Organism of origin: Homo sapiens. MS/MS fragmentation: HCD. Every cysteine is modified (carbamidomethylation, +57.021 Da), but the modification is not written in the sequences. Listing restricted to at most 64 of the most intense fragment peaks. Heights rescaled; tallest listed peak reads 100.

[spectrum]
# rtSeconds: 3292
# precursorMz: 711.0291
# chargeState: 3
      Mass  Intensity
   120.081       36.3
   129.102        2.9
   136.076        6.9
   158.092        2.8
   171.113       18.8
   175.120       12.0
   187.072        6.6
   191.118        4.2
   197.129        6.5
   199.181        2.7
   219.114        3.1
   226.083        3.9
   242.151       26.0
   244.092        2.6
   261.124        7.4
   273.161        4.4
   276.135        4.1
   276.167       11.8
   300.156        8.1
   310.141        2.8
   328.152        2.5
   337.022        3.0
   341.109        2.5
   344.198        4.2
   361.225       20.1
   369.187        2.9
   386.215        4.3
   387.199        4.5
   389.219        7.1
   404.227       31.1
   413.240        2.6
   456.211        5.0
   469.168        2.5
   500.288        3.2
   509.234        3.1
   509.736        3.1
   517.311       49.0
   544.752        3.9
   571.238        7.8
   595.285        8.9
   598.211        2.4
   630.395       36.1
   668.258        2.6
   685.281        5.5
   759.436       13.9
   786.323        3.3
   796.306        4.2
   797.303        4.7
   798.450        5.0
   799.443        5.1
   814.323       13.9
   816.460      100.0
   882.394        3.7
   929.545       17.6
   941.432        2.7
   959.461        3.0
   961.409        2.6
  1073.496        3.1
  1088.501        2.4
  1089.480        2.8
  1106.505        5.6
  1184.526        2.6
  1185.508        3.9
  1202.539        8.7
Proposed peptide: IGAFPTEQDNEIGELLQTR
Confidence: 99%
Formula: C92H147N25O33 | Share of listed intensity explained: 79% | Protein match: Adenylosuccinate synthetase isozyme 2 (ADSS2, P30520) | Position in protein: 306-324 | Protein's organism: Homo sapiens | Measured neutral mass: 2130.065 Da | Stretches of unproven order: I1-G2, P5-N10
Ion assignments:
816.460 → y7
517.311 → y4
120.081 → Imm-F
630.395 → y5
404.227 → y3
242.151 → b3
361.225 → a4
171.113 → b2
929.545 → y8
759.436 → y6
175.120 → y1
276.167 → y2
1202.539 → b11
300.156 → internal EIG
571.238 → internal PTEQD
389.219 → b4
187.072 → internal GE
685.281 → internal PTEQDN
798.450 → y7-H2O
456.211 → internal PTEQ
387.199 → y3-NH3
386.215 → y3-H2O
191.118 → internal AF-CO
276.135 → internal GAF
1185.508 → b11-NH3
500.288 → y4-NH3
219.114 → internal AF
1073.496 → b10
158.092 → y1-NH3
310.141 → internal PTE-H2O
941.432 → b9-H2O
244.092 → internal QD
1184.526 → b11-H2O
413.240 → internal IGEL
328.152 → internal PTE